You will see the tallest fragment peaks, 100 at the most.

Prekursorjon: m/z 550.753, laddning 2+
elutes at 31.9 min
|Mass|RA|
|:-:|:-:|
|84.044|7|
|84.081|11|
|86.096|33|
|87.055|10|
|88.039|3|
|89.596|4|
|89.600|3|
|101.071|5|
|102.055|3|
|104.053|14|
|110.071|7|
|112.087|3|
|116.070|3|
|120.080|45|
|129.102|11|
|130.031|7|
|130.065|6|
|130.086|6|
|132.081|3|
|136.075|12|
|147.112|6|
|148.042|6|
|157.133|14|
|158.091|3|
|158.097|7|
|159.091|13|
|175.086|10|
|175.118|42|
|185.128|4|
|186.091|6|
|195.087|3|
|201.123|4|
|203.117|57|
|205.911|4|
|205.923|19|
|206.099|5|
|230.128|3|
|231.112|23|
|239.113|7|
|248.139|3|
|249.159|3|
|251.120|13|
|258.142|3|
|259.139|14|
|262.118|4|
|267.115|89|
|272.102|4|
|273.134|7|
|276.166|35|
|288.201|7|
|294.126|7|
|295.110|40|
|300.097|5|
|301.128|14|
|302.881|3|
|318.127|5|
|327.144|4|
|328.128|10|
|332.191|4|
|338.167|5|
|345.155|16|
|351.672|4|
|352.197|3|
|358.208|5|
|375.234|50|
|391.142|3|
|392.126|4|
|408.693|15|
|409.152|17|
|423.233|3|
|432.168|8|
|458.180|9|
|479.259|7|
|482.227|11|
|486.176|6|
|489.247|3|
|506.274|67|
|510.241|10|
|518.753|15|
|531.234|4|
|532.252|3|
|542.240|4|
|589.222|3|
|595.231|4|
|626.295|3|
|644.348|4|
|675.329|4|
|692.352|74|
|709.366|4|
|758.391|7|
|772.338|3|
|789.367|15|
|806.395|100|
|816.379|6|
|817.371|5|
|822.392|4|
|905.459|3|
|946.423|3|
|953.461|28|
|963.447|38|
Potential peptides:
* M[Oxidation]FNWMVTR 99%
Modifications: oxidation on M1 | Molecular formula: C49H73N13O12S2 | Observed mass: 1099.491 Da | Residues whose order the peaks leave open: none
Assignments:
y1	175.118
y2	276.166
y3	375.234
y4	506.274
y5	692.352
y6	806.395
y7	953.461
b2	295.110
b3	409.152
b4	595.231
y1-17	158.091
y2-17	259.139
y3-17	358.208
y4-17	489.247
y5-17	675.329
y5-17^2+	338.167
y6-17	789.367
b2-64	231.112
b3-64	345.155
b3-18	391.142
b3-17	392.126
b4-64	531.234
a2	267.115
precursor-64^2+	518.753
precursor-17^2+	542.240
int. VT	201.123
int. FN	262.118
int. NW-28	273.134
int. NW	301.128
int. WM	318.127
int. NWM	432.168
imm. N	87.055
imm. M	104.053
imm. R-17	112.087
imm. F	120.080
imm. W	159.091

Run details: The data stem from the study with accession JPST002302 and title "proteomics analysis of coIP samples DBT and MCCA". Sample organism: Mus musculus. Conditions of this sample: genotype: wild type; treatment: anti-DBT antibody pull-down. Peptides were produced with trypsin as the protease. Setup: Q Exactive, HCD.